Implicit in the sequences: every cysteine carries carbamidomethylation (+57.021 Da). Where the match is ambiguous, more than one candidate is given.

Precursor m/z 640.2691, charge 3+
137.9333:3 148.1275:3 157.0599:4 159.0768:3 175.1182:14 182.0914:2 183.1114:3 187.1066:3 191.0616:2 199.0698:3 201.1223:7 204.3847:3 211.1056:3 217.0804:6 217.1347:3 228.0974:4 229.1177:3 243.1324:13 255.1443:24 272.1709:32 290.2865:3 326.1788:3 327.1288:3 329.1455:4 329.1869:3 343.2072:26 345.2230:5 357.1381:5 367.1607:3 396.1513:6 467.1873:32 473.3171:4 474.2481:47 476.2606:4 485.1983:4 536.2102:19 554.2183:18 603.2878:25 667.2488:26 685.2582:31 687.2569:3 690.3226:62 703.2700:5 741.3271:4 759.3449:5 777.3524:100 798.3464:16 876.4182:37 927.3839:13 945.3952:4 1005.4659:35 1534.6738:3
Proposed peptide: SS(+79.97)AEGASMIEVSSEMAPR, 0.50; S(+79.97)SAEGASMIEVSSEMAPR, 0.35; SSAEGAS(+79.97)MIEVSSEMAPR, 0.15
Positional isomers that this scan does not fully resolve.
Annotation, taking the likeliest candidate: b(2)-H3PO4 157.0599; int AS 159.0768; y(1) 175.1182; int VS 187.1066; int SE-H2O 199.0698; int SE 217.0804; b(3)-H3PO4 228.0974; y(4)-NH3++ 229.1177; int IE 243.1324; y(2)-NH3 255.1443; y(2) 272.1709; y(3)-NH3 326.1788; int AEGA 329.1455; y(3) 343.2072; b(4)-H3PO4 357.1381; y(4) 474.2481; b(6)-H3PO4 485.1983; y(5) 603.2878; y(6) 690.3226; b(8)-H3PO4 703.2700; y(7)-H2O 759.3449; y(7) 777.3524; y(8) 876.4182; b(10)-H3PO4 945.3952; y(9) 1005.4659

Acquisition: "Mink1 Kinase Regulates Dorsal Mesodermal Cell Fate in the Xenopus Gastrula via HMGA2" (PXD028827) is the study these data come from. Sample source (organism): Xenopus tropicalis. Run on LTQ Orbitrap Elite.